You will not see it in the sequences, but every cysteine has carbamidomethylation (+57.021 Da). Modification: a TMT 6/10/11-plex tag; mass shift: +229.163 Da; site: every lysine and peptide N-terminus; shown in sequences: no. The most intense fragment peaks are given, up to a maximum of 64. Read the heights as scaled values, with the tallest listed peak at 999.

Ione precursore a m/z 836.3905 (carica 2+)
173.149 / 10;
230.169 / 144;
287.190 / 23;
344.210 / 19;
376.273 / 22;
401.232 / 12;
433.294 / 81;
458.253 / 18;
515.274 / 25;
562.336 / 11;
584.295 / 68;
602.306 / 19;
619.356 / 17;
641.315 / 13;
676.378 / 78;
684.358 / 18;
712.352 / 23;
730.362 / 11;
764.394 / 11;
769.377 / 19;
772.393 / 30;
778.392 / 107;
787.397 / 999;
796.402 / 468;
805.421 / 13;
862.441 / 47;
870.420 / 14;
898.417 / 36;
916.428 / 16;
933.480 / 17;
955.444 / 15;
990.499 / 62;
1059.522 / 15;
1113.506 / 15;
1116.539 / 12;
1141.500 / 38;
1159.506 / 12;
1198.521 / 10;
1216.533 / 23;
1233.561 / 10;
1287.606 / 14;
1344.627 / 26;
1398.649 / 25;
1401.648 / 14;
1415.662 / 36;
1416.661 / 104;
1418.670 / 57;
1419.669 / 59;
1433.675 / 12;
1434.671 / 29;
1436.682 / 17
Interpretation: GGGGGS(ph)GAGEGGEGK
Estimated confidence: high
Calculated monoisotopic mass: 1670.7667 Da | Matched intensity: 62% | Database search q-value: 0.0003 | From protein: Uncharacterized protein (CHLRE_01g032150v5, A0A2K3E6T1) | Location: 714-728 | Organism: Chlamydomonas reinhardtii | Order not fixed by the main ion series: none
Ions assigned:
ion	m/z
y1+	376.273
y2+	433.294
y3+	562.336
y4+	619.356
y5+	676.378
y6+	805.421
y7+	862.441
y8+	933.480
y9+	990.499
b1+	287.190
b2+	344.210
b3+	401.232
b4+	458.253
b5+	515.274
y10-H3PO4+	1059.522
y11-H3PO4+	1116.539
y14-H3PO4+	1287.606
b6-H3PO4+	584.295
b7-H3PO4+	641.315
b8-H3PO4+	712.352
b9-H3PO4+	769.377
b10-H3PO4+	898.417
b11-H3PO4+	955.444
b13-H3PO4+	1141.500
b14-H3PO4+	1198.521
precursor-H3PO4++	787.397
tag ion	230.169

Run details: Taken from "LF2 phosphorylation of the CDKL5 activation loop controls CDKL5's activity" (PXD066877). The sample was prepared from Chlamydomonas reinhardtii. Sample conditions: method: TMT 6-plex, Q Exactive Plus. Proteolysis was carried out with trypsin. Peptide fragmentation: HCD.